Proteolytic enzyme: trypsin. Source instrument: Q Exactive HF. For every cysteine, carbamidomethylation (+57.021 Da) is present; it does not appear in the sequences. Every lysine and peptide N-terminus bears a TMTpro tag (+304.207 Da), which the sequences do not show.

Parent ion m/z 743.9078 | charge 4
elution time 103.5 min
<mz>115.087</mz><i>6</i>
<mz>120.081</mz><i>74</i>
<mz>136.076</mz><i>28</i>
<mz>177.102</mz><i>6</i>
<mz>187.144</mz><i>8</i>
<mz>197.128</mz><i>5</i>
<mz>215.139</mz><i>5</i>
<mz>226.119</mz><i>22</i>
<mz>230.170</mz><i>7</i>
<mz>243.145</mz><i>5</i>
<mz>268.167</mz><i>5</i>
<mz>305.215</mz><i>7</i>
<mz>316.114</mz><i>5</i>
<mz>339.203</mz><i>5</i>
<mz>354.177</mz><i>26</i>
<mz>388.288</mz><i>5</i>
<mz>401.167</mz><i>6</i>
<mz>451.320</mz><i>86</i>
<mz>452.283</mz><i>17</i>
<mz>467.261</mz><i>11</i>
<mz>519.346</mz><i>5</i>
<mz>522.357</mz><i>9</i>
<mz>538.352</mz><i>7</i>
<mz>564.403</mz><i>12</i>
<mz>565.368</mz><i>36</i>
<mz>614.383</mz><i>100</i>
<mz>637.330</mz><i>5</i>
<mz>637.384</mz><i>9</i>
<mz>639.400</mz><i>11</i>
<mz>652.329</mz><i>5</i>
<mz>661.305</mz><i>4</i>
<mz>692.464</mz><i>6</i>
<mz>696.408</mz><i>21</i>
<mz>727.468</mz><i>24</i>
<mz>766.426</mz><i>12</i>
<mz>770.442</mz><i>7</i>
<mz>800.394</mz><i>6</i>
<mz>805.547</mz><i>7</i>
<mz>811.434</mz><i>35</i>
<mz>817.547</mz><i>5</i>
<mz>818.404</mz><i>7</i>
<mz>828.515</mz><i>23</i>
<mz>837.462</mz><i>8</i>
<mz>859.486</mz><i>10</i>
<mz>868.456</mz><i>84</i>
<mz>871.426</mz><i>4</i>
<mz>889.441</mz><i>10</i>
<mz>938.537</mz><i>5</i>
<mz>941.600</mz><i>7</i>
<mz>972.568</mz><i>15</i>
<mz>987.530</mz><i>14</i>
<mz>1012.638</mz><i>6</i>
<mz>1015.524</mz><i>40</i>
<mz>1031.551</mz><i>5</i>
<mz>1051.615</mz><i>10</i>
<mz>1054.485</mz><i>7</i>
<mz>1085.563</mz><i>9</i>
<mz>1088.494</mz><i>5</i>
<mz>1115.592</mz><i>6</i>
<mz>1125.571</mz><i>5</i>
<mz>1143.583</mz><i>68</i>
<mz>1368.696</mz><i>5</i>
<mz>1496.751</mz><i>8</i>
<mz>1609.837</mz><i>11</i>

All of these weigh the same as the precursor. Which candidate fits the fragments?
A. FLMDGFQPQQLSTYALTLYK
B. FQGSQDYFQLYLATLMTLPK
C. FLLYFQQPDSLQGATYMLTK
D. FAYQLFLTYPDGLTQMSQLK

Which one? A, FLMDGFQPQQLSTYALTLYK.

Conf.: 99%
Interpreted peaks: 451.320: y1 +K, 614.383: y2 +Y, 727.468: y3 +L, 828.515: y4 +T, 941.600: y5 +L, 1012.638: y6 +A, 452.283: b1 +F, 565.368: b2 +L, 696.408: b3 +M, 811.434: b4 +D, 868.456: b5 +G, 1015.524: b6 +F, 1143.583: b7 +Q, 1368.696: b9 +PQ, 1496.751: b10 +Q, 1609.837: b11 +L, 1125.571: b7-H2O, 987.530: a6, 1115.592: a7, 187.144: internal LT-CO, 197.128: internal LT-H2O, 215.139: internal LT, 226.119: internal QP, 354.177: internal QPQ, 467.261: internal PQQL, 120.081: Imm-F, 136.076: Imm-Y, 305.215: whole tag